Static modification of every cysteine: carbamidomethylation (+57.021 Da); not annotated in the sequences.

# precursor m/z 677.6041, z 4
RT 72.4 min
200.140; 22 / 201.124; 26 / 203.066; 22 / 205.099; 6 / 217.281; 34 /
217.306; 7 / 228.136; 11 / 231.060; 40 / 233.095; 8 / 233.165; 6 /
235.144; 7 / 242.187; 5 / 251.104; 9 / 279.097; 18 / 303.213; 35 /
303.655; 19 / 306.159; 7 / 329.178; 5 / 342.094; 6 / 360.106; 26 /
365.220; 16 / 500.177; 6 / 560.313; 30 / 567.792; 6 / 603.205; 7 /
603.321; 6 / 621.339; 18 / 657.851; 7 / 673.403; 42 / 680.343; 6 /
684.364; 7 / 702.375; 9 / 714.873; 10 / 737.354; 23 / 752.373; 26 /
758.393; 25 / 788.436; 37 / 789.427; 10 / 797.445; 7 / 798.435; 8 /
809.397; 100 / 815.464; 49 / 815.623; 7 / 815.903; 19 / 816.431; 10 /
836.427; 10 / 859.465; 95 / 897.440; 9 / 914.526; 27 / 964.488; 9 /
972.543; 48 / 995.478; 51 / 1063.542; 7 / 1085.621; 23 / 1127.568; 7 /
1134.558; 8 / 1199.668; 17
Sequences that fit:
* LKATNSSLVYDSNN[+0.9840]NLIADLGAEKR (prob. 0.70)
* LKATNSSLVYDSN[+0.9840]NNLIADLGAEKR (prob. 0.15)
* LKATNSSLVYDSNNN[+0.9840]LIADLGAEKR (prob. 0.10)
Too few site-determining ions to place the modification firmly.
Species: Streptococcus mutans
Observed mass: 2706.387 Da
Peak assignments for the first candidate: y(8) 859.465 | b(8) 815.464 | y(9) 972.543 | y(6) 673.403 | y(7) 788.436 | y(2) 303.213 | y(5) 560.313 | b(9) 914.526 | SL internal 201.124 | y(14)(2+) 758.393 | y(10) 1085.621 | KA internal 200.140 | DS internal 203.066 | y(15)(2+) 815.903 | YD internal 279.097 | y(11) 1199.668 | NL internal 228.136 | y(13)(2+) 714.873 | YD-28 internal 251.104 | y(16)(2+) 897.440 | b(7) 702.375 | b(8)-17 798.435 | b(8)-18 797.445 | y(12)(2+) 657.851 | b(7)-18 684.364 | b(2) 242.187

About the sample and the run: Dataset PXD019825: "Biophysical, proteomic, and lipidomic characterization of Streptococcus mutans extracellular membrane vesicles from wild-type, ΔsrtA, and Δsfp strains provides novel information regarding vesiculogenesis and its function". In terms of species, the sample is from Streptococcus mutans serotype C. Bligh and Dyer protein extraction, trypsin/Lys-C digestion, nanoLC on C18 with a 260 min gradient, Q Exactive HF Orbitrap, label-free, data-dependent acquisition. Conditions of this sample: material: cytoplasmic membrane; medium: Terleckyj defined medium; genotype: wild type. Cleavage enzyme: trypsin. Instrument: Q Exactive HF.